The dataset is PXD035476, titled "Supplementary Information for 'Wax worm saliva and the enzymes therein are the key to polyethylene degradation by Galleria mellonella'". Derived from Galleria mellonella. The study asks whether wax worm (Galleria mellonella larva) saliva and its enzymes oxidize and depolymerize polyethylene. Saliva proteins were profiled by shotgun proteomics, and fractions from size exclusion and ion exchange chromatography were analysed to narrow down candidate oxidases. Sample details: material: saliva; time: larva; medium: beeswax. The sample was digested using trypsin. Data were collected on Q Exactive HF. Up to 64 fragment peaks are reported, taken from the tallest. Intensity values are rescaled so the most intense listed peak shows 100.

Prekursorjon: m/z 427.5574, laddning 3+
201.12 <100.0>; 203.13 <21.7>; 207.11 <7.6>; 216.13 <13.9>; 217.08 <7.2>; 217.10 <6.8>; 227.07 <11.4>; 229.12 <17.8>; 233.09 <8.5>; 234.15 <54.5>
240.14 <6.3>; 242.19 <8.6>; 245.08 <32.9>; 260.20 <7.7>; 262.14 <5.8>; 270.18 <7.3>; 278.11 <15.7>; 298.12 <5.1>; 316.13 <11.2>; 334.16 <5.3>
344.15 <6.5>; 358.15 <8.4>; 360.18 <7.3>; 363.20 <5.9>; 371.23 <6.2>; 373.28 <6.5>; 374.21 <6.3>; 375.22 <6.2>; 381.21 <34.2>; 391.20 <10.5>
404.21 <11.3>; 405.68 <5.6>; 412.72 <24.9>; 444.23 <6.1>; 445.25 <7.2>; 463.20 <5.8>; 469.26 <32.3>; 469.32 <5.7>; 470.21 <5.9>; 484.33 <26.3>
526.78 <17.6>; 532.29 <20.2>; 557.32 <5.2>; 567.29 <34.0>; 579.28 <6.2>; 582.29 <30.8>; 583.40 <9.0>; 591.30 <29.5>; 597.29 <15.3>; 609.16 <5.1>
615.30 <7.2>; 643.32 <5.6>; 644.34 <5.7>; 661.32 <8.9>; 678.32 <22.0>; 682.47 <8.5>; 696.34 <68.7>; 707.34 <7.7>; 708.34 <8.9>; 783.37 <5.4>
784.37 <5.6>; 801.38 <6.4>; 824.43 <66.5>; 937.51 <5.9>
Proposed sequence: VEDIKEWFSK, confident, 99%
Modifications: none | Elemental formula: C60H89N13O18 | Mass error: +4.3 ppm | Protein match: Uncharacterized protein LOC113518937 (LOC113518937, A0A6J1X2E4) | Residues: 115-124 | Measured neutral mass: 1279.650 Da | Order taken from the database: S9-K10
Peak identities:
201.12 a2+
216.13 y2-H2O+
217.08 ED-CO internal
227.07 ED-H2O internal
229.12 b2+
234.15 y2+
242.19 IK internal
245.08 ED internal
298.12 EW-H2O internal
316.13 EW internal
334.16 WF internal
344.15 b3+
363.20 y3-H2O+
371.23 IKE internal
381.21 y3+
404.21 y6-NH3++
412.72 y6++
444.23 KEW internal
463.20 EWF internal
469.26 y7++
526.78 y8++
567.29 y4+
582.29 y9-H2O++
591.30 y9++
678.32 y5-H2O+
696.34 y5+
824.43 y6+
937.51 y7+